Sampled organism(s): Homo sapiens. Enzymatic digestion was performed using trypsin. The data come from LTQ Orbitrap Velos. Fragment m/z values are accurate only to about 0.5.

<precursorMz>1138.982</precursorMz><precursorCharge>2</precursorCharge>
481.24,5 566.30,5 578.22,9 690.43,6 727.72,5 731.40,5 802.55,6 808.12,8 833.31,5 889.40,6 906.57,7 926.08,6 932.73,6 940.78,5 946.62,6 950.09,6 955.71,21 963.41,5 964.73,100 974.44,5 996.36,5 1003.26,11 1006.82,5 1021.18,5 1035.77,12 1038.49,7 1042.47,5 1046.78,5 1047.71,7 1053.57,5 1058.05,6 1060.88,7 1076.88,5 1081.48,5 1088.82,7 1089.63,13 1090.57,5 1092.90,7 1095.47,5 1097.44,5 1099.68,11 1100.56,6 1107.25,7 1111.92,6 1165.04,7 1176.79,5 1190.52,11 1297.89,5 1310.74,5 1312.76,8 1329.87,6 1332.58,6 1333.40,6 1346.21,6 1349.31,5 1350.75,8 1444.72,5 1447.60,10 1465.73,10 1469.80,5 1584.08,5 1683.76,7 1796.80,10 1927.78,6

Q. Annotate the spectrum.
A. y4 at 481.24, a4 at 566.30, y6 at 731.40, y7 at 802.55, y17-H2O++ at 955.71, y17++ at 964.73, y10 at 1089.63, y10 M+1 at 1090.57, y11 at 1190.52, y12-H2O at 1332.58, y12-H2O M+1 at 1333.40, y12 at 1350.75, y13-H2O or a12 at 1447.60, y13 at 1465.73, b15 at 1796.80

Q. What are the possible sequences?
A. YWPFSMDC(cam)TGTEAHISSC(cam)K
Certainty: fairly confident

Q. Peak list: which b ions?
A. b15.

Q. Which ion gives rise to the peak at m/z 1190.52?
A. m/z 1190.52 = y11; the last 11 residues (TGTEAHISSCK), charge 1+.

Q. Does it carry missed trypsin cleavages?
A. None present.

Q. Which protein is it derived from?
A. Lysyl oxidase homolog 2 (LOXL2, Q9Y4K0), residues 258 to 276.